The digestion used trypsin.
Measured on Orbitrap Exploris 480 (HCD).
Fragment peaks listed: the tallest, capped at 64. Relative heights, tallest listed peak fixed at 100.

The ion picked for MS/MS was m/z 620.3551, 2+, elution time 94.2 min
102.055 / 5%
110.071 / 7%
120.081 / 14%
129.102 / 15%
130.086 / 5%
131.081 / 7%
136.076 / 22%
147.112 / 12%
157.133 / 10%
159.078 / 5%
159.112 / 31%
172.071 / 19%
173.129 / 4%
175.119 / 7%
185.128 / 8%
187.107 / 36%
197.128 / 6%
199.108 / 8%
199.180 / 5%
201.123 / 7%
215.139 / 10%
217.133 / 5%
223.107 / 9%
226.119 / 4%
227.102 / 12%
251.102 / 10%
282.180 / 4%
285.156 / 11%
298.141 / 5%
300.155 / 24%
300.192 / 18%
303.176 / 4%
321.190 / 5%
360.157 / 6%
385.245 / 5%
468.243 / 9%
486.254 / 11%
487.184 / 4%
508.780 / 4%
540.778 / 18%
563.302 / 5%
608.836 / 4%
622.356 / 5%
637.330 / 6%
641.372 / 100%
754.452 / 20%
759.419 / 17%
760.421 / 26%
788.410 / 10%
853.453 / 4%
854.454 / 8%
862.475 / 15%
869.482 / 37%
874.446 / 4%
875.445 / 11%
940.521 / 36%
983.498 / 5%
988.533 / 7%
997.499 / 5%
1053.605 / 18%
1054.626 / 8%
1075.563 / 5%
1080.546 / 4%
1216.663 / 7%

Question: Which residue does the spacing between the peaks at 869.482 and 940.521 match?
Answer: For a gap of 71.039, the match is alanine (A), with residue mass 71.037.

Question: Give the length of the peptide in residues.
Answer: Its length is 13 residues.

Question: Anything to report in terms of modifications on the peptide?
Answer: None to report.

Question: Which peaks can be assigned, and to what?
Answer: 157.133 is int(LA-CO), 159.112 is a2, 175.119 is y1, 185.128 is int(LA), 187.107 is b2, 282.180 is b3-H2O, 300.155 is int(LAD), 300.192 is b3, 303.176 is y3, 321.190 is y7^2+, 468.243 is b5-H2O, 486.254 is b5, 641.372 is y7, 754.452 is y8, 869.482 is y9, 940.521 is y10, 1053.605 is y11

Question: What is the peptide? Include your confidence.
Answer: SVLADLPAAVAGR (99%)

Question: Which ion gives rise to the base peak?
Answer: The ion y7 gives the peak at m/z 641.372; it corresponds to the last 7 residues (PAAVAGR), charge 1+.

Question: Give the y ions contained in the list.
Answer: y1, y3, y7, y8, y9, y10 and y11.

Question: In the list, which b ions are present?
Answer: b2, b3 and b5.